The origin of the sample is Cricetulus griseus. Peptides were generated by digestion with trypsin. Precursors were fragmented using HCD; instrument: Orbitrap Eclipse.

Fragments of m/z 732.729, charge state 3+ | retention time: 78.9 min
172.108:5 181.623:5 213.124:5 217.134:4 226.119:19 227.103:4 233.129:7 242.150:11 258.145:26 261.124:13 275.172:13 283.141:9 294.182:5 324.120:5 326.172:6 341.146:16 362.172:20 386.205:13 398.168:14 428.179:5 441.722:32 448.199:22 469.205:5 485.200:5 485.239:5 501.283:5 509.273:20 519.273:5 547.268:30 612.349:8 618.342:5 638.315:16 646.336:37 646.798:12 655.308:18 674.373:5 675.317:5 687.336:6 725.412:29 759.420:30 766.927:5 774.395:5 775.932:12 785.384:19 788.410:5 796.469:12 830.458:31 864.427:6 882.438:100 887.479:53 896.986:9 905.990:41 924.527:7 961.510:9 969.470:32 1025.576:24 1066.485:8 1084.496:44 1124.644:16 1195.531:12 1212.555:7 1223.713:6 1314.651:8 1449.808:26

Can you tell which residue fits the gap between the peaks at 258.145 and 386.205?
The peaks are 128.060 apart, matching glutamine (Q) with residue mass 128.059.

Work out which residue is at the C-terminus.
Lysine, written K.

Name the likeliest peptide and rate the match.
{"SGLQPYTPEVVTQALNTHLK": "secure"}

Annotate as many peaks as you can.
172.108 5 unknown
181.623 5 unknown
213.124 5 unknown
217.134 4 unknown
226.119 19 unknown
227.103 4 unknown
233.129 7 unknown
242.150 11 unknown
258.145 26 b3+
261.124 13 unknown
275.172 13 unknown
283.141 9 unknown
294.182 5 unknown
324.120 5 unknown
326.172 6 internal PEV
341.146 16 unknown
362.172 20 internal PYT
386.205 13 b4+
398.168 14 unknown
428.179 5 unknown
441.722 32 unknown
448.199 22 unknown
469.205 5 unknown
485.200 5 unknown
485.239 5 unknown
501.283 5 unknown
509.273 20 unknown
519.273 5 unknown
547.268 30 unknown
612.349 8 y5+
618.342 5 unknown
638.315 16 unknown
646.336 37 unknown
646.798 12 unknown
655.308 18 unknown
674.373 5 unknown
675.317 5 unknown
687.336 6 internal PYTPEV
725.412 29 y13++
759.420 30 unknown
766.927 5 y14-H2O++
774.395 5 unknown
775.932 12 y14++
785.384 19 unknown
788.410 5 unknown
796.469 12 y7+
830.458 31 unknown
864.427 6 unknown
882.438 100 unknown
887.479 53 unknown
896.986 9 y16-H2O++
905.990 41 y16++
924.527 7 y8+
961.510 9 y17-NH3++
969.470 32 unknown
1025.576 24 y9+
1066.485 8 unknown
1084.496 44 unknown
1124.644 16 y10+
1195.531 12 unknown
1212.555 7 unknown
1223.713 6 y11+
1314.651 8 unknown
1449.808 26 y13+
Probable second peptide in the scan: YFHVVIAGPQDSPFEGGTFK (3+, m/z 732.70): y2+ 294.182, b3+ 448.199, y5+ 509.273, b4+ 547.268, y6+ 638.315, b5+ 646.336, b6+ 759.420, y7+ 785.384, b7+ 830.458, y8+ 882.438, b8+ 887.479, y9+ 969.470, y10+ 1084.496, y11+ 1212.555, b12+ 1314.651